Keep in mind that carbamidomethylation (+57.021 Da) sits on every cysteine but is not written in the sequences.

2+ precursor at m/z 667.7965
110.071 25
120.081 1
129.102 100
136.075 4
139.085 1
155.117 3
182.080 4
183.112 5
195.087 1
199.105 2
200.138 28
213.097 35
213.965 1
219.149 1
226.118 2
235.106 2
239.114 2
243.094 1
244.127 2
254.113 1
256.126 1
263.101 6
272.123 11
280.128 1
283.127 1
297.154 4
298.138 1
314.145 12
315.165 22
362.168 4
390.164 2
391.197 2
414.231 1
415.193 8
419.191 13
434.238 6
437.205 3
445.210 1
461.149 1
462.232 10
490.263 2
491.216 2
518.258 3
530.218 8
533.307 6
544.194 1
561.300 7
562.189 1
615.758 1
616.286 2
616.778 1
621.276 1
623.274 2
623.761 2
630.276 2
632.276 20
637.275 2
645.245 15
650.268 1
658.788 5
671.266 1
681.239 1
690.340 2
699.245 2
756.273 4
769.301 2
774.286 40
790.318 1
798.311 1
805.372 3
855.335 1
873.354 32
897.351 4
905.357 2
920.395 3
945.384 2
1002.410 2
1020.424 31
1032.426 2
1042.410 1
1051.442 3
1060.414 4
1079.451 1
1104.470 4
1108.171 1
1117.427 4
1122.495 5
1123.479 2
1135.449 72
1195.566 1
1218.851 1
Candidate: AKDFVEDDTTHG, probability 99%
Monoisotopic mass: 1333.5786 Da
Precursor error: -0.1 ppm
Intensity explained: 68%
Protein: Structural maintenance of chromosomes protein 3 (SMC3, Q9UQE7)
Order not fixed by the main ion series: none
Ions assigned: {"immonium H": 110.07, "immonium F": 120.08, "b2-NH3+": 183.11, "y2-H2O+": 195.09, "b2+": 200.14, "y2+": 213.10, "int. DF-CO": 235.11, "int. TH": 239.11, "int. KD": 244.13, "int. DF": 263.10, "b3-H2O+": 297.15, "b3-NH3+": 298.14, "y3+": 314.15, "b3+": 315.17, "int. DFV": 362.17, "int. KDF": 391.20, "y4+": 415.19, "a4+": 434.24, "b4-NH3+": 445.21, "int. EDDT": 461.15, "b4+": 462.23, "int. KDFV": 490.26, "y5+": 530.22, "a5+": 533.31, "b5+": 561.30, "b11-H2O++": 621.28, "y11-H2O++": 623.27, "y11-NH3++": 623.76, "b11++": 630.28, "y11++": 632.28, "y6+": 645.25, "p-H2O++": 658.79, "b6+": 690.34, "y7-H2O+": 756.27, "y7+": 774.29, "b7+": 805.37, "y8+": 873.35, "b8+": 920.40, "y9-H2O+": 1002.41, "y9+": 1020.42, "b10-H2O+": 1104.47, "b10+": 1122.50, "y10+": 1135.45}

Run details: Source organism: Homo sapiens. Fragmented by HCD.